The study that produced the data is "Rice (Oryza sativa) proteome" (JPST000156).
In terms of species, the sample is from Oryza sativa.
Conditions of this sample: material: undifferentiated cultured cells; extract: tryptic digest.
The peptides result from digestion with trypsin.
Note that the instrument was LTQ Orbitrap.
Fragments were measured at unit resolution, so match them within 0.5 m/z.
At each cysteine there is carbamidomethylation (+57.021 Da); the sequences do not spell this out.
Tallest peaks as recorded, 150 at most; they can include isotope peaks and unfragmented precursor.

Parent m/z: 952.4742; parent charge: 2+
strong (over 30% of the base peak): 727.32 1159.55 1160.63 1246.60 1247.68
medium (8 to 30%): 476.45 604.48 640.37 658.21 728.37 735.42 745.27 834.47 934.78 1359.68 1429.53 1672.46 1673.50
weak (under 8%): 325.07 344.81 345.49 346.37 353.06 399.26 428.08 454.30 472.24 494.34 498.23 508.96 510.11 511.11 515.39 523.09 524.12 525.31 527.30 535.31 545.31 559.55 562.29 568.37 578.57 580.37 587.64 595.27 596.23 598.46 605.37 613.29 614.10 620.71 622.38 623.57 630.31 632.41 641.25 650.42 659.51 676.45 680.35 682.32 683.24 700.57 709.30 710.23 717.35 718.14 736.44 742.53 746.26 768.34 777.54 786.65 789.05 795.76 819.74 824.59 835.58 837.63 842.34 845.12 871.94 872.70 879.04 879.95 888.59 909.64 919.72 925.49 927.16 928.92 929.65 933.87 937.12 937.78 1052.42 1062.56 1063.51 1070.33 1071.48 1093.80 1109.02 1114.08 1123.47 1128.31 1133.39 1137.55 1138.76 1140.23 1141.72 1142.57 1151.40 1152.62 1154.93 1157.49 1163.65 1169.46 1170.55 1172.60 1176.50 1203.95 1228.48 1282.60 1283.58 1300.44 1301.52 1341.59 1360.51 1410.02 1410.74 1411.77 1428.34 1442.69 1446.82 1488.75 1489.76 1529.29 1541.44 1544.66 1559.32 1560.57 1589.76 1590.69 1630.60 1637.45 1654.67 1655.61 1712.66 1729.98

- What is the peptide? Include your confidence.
  GAWTELSPLDVMQMLGR, 0.99

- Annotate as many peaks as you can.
  476.45 -> y4 | 527.30 -> b5-18 | 545.31 -> b5 | 604.48 -> y5 | 605.37 -> y5 M+1 | 630.31 -> a6 | 640.37 -> b6-18 | 641.25 -> b6-18 M+1 | 658.21 -> b6 | 727.32 -> b7-18 | 728.37 -> b7-18 M+1 | 735.42 -> y6 | 736.44 -> y6 M+1 | 745.27 -> b7 | 746.26 -> b7 M+1 | 834.47 -> y7 | 835.58 -> y7 M+1 | 888.59 -> y15(2+) | 1052.42 -> b10-18 | 1062.56 -> y9 | 1063.51 -> y9 M+1 | 1151.40 -> b11-18 | 1159.55 -> y10 | 1160.63 -> y10 M+1 | 1169.46 -> b11 | 1170.55 -> b11 M+1 | 1246.60 -> y11 | 1247.68 -> y11 M+1 | 1282.60 -> b12-18 | 1283.58 -> b12-18 M+1 | 1300.44 -> b12 | 1301.52 -> b12 M+1 | 1341.59 -> y12-18 | 1359.68 -> y12 | 1360.51 -> y12 M+1 | 1488.75 -> y13 | 1489.76 -> y13 M+1 | 1654.67 -> b15-18 | 1655.61 -> b15-17

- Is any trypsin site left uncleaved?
  No, none.

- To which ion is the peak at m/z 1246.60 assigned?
  That's y11 at m/z 1246.60, in other words the last 11 residues (SPLDVMQMLGR), charge 1+.

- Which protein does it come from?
  RNA helicase (OsJ_05035, B9F1R2), residues 935 to 951 (other genes whose proteins hold it: 2).